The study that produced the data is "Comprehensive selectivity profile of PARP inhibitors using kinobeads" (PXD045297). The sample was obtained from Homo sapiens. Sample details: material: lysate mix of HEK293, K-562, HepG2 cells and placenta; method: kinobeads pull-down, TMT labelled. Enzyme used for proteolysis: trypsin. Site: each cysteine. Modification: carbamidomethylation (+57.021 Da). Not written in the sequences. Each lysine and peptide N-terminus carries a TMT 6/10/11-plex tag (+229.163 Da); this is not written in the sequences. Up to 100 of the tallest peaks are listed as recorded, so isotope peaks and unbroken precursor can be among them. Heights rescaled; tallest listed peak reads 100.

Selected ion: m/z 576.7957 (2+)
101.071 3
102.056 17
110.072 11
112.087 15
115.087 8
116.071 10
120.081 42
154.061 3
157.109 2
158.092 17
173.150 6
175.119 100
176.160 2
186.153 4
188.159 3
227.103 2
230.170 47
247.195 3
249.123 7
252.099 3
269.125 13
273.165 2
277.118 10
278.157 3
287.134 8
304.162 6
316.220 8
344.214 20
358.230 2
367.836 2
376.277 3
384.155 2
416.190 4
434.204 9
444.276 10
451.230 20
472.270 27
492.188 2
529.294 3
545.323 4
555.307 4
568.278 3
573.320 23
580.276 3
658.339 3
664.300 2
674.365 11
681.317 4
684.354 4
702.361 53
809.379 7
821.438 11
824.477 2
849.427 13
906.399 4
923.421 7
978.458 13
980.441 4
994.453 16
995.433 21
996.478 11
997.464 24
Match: NQTEFER
Certainty: almost certain, 99%
Formula: C46[13C]4H78N13[15N]O17; Calculated mass: 1151.5774 Da; Precursor error: -0.5 ppm; Matched intensity: 72%; Cleavages seen: 6 of 6; Protein match: Cyclin-dependent kinase 9 (CDK9, P50750); Location: 364-370; Precursor neutral mass: 1151.577 Da
Ions assigned: imm(Q) 101.071, imm(E) 102.056, imm(R-17) 112.087, imm(F) 120.081, y1-18 157.109, y1-17 158.092, y1 175.119, whole tag 230.170, EF-28 internal 249.123, EF internal 277.118, y2-17 287.134, y2 304.162, a1 316.220, b1 344.214, y3-17 434.204, a2 444.276, y3 451.230, b2 472.270, a3 545.323, b3-18 555.307, parent-17(2+) 568.278, b3 573.320, y4 580.276, y5-17 664.300, a4 674.365, y5 681.317, b4-18 684.354, b4 702.361, y6 809.379, a5 821.438, b5 849.427